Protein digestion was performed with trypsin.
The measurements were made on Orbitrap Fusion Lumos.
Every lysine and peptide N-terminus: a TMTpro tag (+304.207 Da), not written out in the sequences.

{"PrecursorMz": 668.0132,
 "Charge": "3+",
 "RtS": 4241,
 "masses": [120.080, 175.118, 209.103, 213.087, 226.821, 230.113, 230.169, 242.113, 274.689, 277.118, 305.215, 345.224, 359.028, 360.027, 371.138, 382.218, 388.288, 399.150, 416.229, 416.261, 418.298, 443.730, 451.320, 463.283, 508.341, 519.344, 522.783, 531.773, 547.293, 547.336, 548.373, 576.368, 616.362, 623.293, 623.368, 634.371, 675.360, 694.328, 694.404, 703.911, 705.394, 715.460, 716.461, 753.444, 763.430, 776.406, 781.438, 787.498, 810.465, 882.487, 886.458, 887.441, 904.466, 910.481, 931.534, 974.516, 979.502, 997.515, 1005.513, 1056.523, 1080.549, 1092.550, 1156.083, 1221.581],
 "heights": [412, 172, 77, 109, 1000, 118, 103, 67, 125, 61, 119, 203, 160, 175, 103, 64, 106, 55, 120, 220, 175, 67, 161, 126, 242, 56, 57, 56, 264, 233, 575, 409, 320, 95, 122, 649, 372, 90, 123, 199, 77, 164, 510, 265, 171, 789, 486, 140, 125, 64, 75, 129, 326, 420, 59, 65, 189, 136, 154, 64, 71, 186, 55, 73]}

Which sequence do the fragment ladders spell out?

The precursor ion at m/z 668.0132 carries charge 3+, so its neutral mass is 2001.018 Da.

We read the y series from the C-terminus, starting from water plus a proton (19.018):
y1 175.118: +156.100 = R
y3 345.224: +170.106 = a gap that fits A + V, or G + L/I (order open)
y4 416.261: +71.037 = A
y6 675.360: +259.099 = a gap that fits C + R, or M + Q (order open)
y7 776.406: +101.046 = T
y8 904.466: +128.060 = Q
y9 1005.513: +101.047 = T
y10 1092.550: +87.037 = S
y11 1221.581: +129.031 = E
From the end of the y ladder to the whole peptide (MH+): 780.44 = unidentified residues

Beginning at a proton (1.007), read the b ions from the N-terminus:
b1 418.298: +417.291 = L/I with the terminal +304.21
b2 547.336: +129.038 = E
b3 634.371: +87.035 = S
b4 781.438: +147.067 = F
b5 910.481: +129.043 = E
b6 997.515: +87.034 = S

Result: LESFESTQT<gap 259.099>A<gap 170.106>R, incomplete where a mass is shown. Any L could be I.

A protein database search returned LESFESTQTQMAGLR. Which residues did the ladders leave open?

Gap 259.099 -> QM (259.099)
Gap 170.106 -> GL (170.106)
Calculated mass 2001.016 Da; observed 2001.018 Da.

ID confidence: 99%
Peak labels: y7+ = 776.41, b3+ = 634.37, b4+ = 781.44, b5+ = 910.48, immonium F = 120.08, y6+ = 675.36, y8+ = 904.47, b3-H2O+ = 616.36, a4+ = 753.44, b2+ = 547.34, y4+ = 416.26, y3+ = 345.22, b6-H2O+ = 979.50, y10+ = 1092.55, b1+ = 418.30, y1+ = 175.12, b4-H2O+ = 763.43, y9+ = 1005.51, b6+ = 997.52, y8-NH3+ = 887.44, intact tag = 305.22, internal TQ = 230.11, y8-H2O+ = 886.46, y11+ = 1221.58, b7-H2O+ = 1080.55, y8-H2O++ = 443.73, a5+ = 882.49, internal FE = 277.12, a2+ = 519.34